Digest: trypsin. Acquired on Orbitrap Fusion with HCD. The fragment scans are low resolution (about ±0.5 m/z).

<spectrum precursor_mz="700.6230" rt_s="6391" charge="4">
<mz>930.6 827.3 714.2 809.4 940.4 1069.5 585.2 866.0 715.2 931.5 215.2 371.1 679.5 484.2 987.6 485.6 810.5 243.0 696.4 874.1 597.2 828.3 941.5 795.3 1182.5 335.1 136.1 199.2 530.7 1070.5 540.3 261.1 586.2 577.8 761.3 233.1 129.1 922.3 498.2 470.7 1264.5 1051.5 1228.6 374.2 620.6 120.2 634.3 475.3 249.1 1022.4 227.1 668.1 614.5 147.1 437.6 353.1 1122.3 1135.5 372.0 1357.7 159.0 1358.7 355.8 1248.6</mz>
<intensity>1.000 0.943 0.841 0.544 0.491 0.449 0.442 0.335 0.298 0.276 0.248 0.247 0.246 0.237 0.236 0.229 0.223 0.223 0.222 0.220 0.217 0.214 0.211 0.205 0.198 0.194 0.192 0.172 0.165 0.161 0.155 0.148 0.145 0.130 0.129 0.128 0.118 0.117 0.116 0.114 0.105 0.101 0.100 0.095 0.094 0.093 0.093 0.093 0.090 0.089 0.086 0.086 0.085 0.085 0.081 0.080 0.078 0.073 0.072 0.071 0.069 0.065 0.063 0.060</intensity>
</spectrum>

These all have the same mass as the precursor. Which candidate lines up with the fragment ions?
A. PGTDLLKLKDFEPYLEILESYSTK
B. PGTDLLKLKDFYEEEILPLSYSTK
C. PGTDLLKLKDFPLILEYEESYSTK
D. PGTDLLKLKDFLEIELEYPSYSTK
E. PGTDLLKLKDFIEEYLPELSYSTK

A = PGTDLLKLKDFEPYLEILESYSTK.

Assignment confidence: 0.99
Assignments: 136.1: immonium Y, 147.1: y1, 159.0: y3-H2O++, 335.1: y3, 353.1: b4-H2O, 371.1: b4, 372.0: b4 M+1, 470.7: y8++, 484.2: b5, 485.6: b13+++, 498.2: y4, 577.8: b15+++, 585.2: y5, 586.2: y5 M+1, 597.2: b6, 679.5: b12++, 714.2: y6, 715.2: y6 M+1, 809.4: b14++, 827.3: y7, 828.3: y7 M+1, 866.0: b15++, 930.6: b16++, 940.4: y8, 941.5: y8 M+1, 1051.5: y9-H2O, 1069.5: y9, 1070.5: y9 M+1, 1182.5: y10, 1228.6: b11, 1357.7: b12, 1358.7: b12 M+1